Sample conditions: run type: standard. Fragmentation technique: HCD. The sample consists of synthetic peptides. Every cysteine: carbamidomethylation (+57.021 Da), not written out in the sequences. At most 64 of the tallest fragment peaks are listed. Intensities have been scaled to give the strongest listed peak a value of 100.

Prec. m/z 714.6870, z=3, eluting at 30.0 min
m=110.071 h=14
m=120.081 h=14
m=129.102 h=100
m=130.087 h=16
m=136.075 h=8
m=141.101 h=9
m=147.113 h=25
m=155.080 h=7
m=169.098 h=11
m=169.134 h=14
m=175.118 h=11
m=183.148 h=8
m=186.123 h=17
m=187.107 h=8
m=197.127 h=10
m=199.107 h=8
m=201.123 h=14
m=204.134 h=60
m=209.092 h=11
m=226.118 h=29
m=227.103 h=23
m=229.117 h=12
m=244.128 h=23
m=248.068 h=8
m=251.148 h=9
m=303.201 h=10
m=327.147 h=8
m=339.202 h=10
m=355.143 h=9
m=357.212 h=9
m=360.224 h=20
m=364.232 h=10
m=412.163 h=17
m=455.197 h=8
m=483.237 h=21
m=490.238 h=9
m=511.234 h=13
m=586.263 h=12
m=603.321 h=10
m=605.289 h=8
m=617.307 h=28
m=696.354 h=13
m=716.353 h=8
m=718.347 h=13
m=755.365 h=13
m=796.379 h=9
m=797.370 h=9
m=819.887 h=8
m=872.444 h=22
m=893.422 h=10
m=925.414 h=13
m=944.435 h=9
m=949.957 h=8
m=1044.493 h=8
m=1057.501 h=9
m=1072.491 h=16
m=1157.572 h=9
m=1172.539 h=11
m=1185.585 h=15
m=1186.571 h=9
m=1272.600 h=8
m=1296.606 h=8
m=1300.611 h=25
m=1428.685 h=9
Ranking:
* KDLFEGRPPMEQPPCGVGK - 99%
Modified residues: only the fixed ones | Calculated mass: 2141.0398 Da | Precursor error: -0.3 ppm | Cleavages seen: 12 of 18 | Observed mass: 2141.039 Da
Assigned peaks: 129.102 y1-H2O | 204.134 y2 | 226.118 b2-H2O | 617.307 y6 | 1300.611 b11 | 147.113 y1 | 227.103 b2-NH3 | 244.128 b2 | 360.224 y4 | 412.163 PPCG internal | 186.123 y2-H2O | 130.087 y1-NH3 | 120.081 Imm-F | 718.347 y13-NH3++ | 755.365 y14++ | 511.234 PPCGV internal | 339.202 b3-H2O | 893.422 y16++ | 303.201 y3 | 357.212 b3 | 1428.685 b12 | 355.143 PPC internal | 490.238 FEGR internal | 1296.606 y12 | 455.197 PPME internal | 819.887 y15++ | 949.957 y17++ | 187.107 y2-NH3